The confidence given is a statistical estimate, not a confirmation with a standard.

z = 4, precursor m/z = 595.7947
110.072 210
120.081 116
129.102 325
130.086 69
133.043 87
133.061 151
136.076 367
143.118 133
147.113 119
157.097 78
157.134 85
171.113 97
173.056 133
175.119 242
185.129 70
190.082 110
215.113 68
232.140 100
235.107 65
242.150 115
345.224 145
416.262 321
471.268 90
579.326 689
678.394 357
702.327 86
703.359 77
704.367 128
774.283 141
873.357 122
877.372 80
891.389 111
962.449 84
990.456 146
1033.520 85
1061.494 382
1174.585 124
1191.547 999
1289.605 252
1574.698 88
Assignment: VAC[Carbamidomethyl]GQHHSLALDNNGQVYAIGR
Estimated probability: 0.99
Chemical formula: C100H158N34O32S
Precursor error: -0.2 ppm
Cleavages seen: 13 of 21
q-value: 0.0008
Neutral mass: 2379.150 Da
What each peak is:
110.072	immonium H
133.043	immonium C(cam)
136.076	immonium Y
143.118	a2
157.134	int LA-CO
171.113	b2
175.119	y1
185.129	int LA
215.113	y2-NH3
232.140	y2
235.107	int YA
242.150	int AIG
345.224	y3
416.262	y4
579.326	y5
678.394	y6
702.327	b13^2
877.372	b8
990.456	b9
1061.494	b10
1174.585	b11
1289.605	b12

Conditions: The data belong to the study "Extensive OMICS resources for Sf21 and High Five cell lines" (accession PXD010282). The study's record names Spodoptera frugiperda and Trichoplusia ni. Experimental condition: strain: Sf21; material: cells; extract: tryptic peptides, high pH reversed-phase prefractionated; method: MaxQuant Andromeda peak list, HCD FTMS. The sample was digested using trypsin. The peak lists were processed by MaxQuant, which moves fragments of known charge to their 1+ m/z.